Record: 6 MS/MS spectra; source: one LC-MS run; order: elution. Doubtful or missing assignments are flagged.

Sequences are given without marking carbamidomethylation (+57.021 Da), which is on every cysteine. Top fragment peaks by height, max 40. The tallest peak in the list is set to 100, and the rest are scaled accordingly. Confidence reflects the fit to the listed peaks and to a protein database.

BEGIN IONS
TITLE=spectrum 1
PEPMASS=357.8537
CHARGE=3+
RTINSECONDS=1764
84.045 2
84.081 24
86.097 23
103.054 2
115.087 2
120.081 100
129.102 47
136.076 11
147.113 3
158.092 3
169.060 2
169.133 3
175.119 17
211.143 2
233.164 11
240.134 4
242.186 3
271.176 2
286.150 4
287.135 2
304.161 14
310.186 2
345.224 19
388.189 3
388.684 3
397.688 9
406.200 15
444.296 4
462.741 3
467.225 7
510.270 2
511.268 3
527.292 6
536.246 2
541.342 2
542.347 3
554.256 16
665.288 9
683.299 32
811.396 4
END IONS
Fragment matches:
| m/z | ion |
|---|---|
| 175.119 | y1 +R |
| 304.161 | y2 +E |
| 467.225 | y3 +Y |
| 554.256 | y4 +S |
| 683.299 | y5 +E |
| 811.396 | y6 +K |
| 406.200 | y6++ |
| 462.741 | y7++ +I |
| 158.092 | y1-NH3 |
| 286.150 | y2-H2O |
| 287.135 | y2-NH3 |
| 536.246 | y4-H2O |
| 665.288 | y5-H2O |
| 397.688 | y6-NH3++ |
| 233.164 | a2 |
| 242.186 | int(IK) |
| 84.045 | imm(E-H2O) |
| 84.081 | imm(K-NH3) |
| 86.097 | imm(L/I) |
| 120.081 | imm(F) |
| 136.076 | imm(Y) |
Candidates:
- FIKESYER 99%
Further peaks fit a co-eluting peptide: GQKVNPVGLR, 3+, precursor 356.55. Ions: y3 345.224, y4 444.296, b5 527.292, y5 541.342

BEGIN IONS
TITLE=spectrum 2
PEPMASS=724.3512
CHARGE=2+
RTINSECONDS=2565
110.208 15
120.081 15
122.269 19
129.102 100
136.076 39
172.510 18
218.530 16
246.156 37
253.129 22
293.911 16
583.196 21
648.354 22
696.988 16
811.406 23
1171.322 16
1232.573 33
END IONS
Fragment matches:
| m/z | ion |
|---|---|
| 648.354 | y6 |
| 811.406 | y7 +Y |
| 1232.573 | y10 +EEY |
| 129.102 | y1-H2O |
| 136.076 | imm(Y) |
Candidates:
- SKEEYYSTLAEK 90%

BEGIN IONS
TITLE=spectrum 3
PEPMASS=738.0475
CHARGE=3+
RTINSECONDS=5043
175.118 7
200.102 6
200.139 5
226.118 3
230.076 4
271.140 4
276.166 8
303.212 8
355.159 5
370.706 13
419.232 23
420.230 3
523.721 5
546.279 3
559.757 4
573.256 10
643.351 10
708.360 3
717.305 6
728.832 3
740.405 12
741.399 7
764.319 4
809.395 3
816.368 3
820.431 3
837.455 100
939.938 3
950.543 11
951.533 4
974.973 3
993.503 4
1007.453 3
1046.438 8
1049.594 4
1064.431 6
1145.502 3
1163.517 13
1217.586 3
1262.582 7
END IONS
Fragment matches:
| m/z | ion |
|---|---|
| 175.118 | y1 +R |
| 643.351 | y6 |
| 740.405 | y7 +P |
| 370.706 | y7++ |
| 837.455 | y8 +P |
| 419.232 | y8++ |
| 950.543 | y9 +I |
| 1049.594 | y10 +V |
| 230.076 | b2 +ND |
| 717.305 | b6 |
| 1163.517 | b10 |
| 1262.582 | b11 +V |
| 820.431 | y8-NH3 |
| 1046.438 | b9-H2O |
| 523.721 | b9-H2O++ |
| 1145.502 | b10-H2O |
| 573.256 | b10-H2O++ |
Candidates:
- NDETKEPYSVVIPPPNVTGR 90%

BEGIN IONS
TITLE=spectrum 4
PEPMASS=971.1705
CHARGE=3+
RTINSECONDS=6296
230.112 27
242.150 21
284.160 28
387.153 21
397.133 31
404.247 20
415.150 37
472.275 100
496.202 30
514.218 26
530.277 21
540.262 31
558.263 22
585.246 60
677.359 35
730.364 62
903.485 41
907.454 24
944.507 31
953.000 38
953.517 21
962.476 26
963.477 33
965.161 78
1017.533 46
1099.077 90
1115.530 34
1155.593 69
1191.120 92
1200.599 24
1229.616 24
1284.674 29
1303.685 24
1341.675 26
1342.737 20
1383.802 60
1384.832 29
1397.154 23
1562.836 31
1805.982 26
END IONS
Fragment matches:
| m/z | ion |
|---|---|
| 472.275 | y4 |
| 944.507 | y8 |
| 1562.836 | y13 |
| 1805.982 | y16 +GSV |
| 903.485 | y16++ |
| 1017.533 | y18++ +EV |
| 1099.077 | y19++ +Y |
| 1155.593 | y20++ +L |
| 1191.120 | y21++ +A |
| 1341.675 | y24++ +DSV |
| 230.112 | b2 +QT |
| 1284.674 | y11-H2O |
| 415.150 | b4-NH3 |
| 514.218 | b5-NH3 |
| 585.246 | b6-NH3 |
| 965.161 | precursor-H2O+++ |
Candidates:
- QTDSVALYEVGSVFLTKEENTKPVEK 90%

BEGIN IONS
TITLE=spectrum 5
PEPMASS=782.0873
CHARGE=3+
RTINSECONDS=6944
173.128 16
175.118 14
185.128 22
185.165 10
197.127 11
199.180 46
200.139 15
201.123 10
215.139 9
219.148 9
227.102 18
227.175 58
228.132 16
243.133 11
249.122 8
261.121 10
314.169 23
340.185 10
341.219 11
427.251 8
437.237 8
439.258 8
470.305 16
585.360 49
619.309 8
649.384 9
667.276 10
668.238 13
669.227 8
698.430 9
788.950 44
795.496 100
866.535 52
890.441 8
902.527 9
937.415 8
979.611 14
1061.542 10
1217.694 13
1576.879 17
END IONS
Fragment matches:
| m/z | ion |
|---|---|
| 585.360 | y5 |
| 795.496 | y7 +PL |
| 866.535 | y8 +A |
| 979.611 | y9 +I |
| 227.175 | b2 +LI |
| 199.180 | a2 |
| 173.128 | int(VT-CO) |
| 185.128 | int(IA) |
| 200.139 | int(NI-CO) |
| 201.123 | int(VT) |
| 215.139 | int(EI-CO) |
| 227.102 | int(PE) |
| 228.132 | int(NI) |
| 243.133 | int(EI) |
| 340.185 | int(LPE) |
| 437.237 | int(PLPE) |
Candidates:
- LIVTDGVFSM(ox)DGNIAPLPEIVK 60%

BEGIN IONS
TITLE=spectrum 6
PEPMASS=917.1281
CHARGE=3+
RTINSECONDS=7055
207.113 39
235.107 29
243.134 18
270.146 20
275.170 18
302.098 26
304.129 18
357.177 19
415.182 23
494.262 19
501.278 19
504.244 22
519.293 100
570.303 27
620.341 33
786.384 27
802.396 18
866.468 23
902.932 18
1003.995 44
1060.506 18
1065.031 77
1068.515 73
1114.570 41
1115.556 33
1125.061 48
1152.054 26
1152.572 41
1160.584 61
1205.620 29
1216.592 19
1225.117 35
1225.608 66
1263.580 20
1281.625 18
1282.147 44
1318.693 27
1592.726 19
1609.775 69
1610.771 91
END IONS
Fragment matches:
| m/z | ion |
|---|---|
| 275.170 | y2 +QK |
| 519.293 | y4 +PF |
| 620.341 | y5 +T |
| 866.468 | y7 +FV |
| 1609.775 | y13 |
| 1065.031 | y18++ |
| 1114.570 | y19++ +V |
| 235.107 | b2 +FS |
| 1592.726 | y13-NH3 |
| 1205.620 | y21-H2O++ |
| 304.129 | b3-H2O |
| 504.244 | b5-H2O |
| 207.113 | a2 |
| 1610.771 | y13 13C |
Candidates:
- FSSSIVPLATHPDVMWDFVTPFQK 90%

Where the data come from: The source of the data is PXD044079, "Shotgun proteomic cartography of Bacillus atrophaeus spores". In terms of species, the sample is from Bacillus atrophaeus ATCC 9372. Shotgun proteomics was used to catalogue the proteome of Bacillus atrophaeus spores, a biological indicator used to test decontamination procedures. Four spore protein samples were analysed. Sample conditions: strain: ATCC 9372; material: spores; extract: SDS-PAGE single band, trypsin digest. Protease used: trypsin. Tandem mass spectra were obtained on Q Exactive HF.